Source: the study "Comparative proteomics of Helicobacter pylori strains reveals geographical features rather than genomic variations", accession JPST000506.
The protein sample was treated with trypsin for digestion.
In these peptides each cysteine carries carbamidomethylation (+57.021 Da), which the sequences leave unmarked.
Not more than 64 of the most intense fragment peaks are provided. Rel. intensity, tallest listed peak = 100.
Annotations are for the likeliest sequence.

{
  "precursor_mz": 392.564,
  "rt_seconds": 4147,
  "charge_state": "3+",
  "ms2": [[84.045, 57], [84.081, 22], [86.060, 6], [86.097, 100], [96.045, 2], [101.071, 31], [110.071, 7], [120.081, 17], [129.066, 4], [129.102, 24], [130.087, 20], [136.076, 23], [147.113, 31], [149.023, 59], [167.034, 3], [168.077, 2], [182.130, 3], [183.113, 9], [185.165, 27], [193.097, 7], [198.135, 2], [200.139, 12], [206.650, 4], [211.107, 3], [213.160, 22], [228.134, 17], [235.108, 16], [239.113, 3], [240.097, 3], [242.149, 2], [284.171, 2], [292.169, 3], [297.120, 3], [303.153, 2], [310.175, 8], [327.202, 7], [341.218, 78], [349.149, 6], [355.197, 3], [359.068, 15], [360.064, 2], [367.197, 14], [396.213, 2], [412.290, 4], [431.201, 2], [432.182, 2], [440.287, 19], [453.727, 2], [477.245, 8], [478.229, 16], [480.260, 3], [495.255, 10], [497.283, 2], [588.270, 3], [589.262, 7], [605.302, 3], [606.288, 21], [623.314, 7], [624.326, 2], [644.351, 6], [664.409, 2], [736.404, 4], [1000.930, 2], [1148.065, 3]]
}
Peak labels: 86.097: L/I immonium | 341.218: b3 | 84.045: Q-17 immonium | 147.113: y1 | 101.071: Q immonium | 185.165: a2 | 129.102: y1-18 | 136.076: Y immonium | 84.081: K-17 immonium | 213.160: b2 | 606.288: y5-17 | 130.087: y1-17 | 440.287: b4 | 228.134: int(VQ) | 478.229: y4-17 | 367.197: y3 | 200.139: int(VQ-28) | 495.255: y4 | 310.175: y2 | 477.245: y4-18 | 327.202: int(VQV) | 623.314: y5 | 349.149: int(QGY) | 736.404: y6 | 412.290: a4 | 242.149: int(LQ) | 664.409: b6-17
Hits:
1. IVQVLQQGYK	confident
Modifications: none; Formula: C54H90N14O15; Monoisotopic mass: 1174.6710 Da; Matched intensity: 73%; From protein: Protein GrpE (grpE, P55970); Taxon: Helicobacter pylori; Observed mass: 1174.670 Da